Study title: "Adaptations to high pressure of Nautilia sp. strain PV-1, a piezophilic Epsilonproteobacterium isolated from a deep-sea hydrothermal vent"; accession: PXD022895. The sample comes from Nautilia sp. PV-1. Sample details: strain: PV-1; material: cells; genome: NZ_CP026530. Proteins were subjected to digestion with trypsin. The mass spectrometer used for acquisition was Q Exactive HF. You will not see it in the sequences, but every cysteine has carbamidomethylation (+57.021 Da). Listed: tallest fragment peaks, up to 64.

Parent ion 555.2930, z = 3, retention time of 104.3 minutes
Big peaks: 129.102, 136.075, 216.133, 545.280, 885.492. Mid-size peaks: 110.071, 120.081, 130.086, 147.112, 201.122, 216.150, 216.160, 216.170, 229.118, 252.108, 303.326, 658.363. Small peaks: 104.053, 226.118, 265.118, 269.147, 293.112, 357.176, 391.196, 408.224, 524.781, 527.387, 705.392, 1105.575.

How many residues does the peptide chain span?
Residues: 15.

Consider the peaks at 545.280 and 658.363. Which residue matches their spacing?
With a residue mass of 113.084, leucine or isoleucine (L/I) matches the gap of 113.083.

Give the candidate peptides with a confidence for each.
MKDIAGYGGLIHNFK
Estimated confidence: secure
Other candidates: none

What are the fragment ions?
104.053: Imm-M
110.071: Imm-H
120.081: Imm-F
129.102: y1-H2O
130.086: y1-NH3
136.075: Imm-Y
147.112: y1
201.122: internal DI-CO
229.118: internal DI
252.108: internal HN
357.176: internal DIAG
391.196: y3-NH3
408.224: y3
524.781: y9^2
545.280: y4
658.363: y5
885.492: y8
1105.575: y10

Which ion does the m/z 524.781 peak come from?
The identity of the m/z 524.781 peak is y9^2: the last 9 residues (YGGLIHNFK), charge 2+.